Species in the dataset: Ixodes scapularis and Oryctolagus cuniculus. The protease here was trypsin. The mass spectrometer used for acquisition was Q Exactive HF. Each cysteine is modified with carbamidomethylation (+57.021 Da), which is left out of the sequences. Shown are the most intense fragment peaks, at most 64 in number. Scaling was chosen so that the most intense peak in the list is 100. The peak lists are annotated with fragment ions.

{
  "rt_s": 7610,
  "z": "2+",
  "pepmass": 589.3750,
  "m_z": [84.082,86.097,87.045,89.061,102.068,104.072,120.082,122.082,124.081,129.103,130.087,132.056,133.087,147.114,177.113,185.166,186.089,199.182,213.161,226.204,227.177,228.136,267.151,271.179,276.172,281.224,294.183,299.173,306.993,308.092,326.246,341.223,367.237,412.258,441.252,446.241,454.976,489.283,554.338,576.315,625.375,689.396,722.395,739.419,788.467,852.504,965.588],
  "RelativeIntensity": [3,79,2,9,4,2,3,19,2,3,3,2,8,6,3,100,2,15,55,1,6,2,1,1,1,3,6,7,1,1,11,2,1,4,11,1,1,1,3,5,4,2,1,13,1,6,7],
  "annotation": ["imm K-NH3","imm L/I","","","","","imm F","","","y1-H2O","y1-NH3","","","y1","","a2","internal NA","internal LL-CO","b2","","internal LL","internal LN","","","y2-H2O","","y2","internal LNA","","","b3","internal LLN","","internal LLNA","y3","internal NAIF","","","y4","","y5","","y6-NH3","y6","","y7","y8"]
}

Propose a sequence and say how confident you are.
LVLLNAIFFK
Conf.: very strong

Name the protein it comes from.
Putative serine proteinase inhibitor (A0A4D5S348, Ixodes scapularis), residues 188 to 197; the same sequence is also encoded elsewhere (other genes: 4).

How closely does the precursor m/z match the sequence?
Error in ppm: +7.1 (calculated m/z 589.3708).

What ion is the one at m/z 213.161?
m/z 213.161 represents b2, namely the first 2 residues (LV), charge 1+.

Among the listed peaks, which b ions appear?
b2 and b3.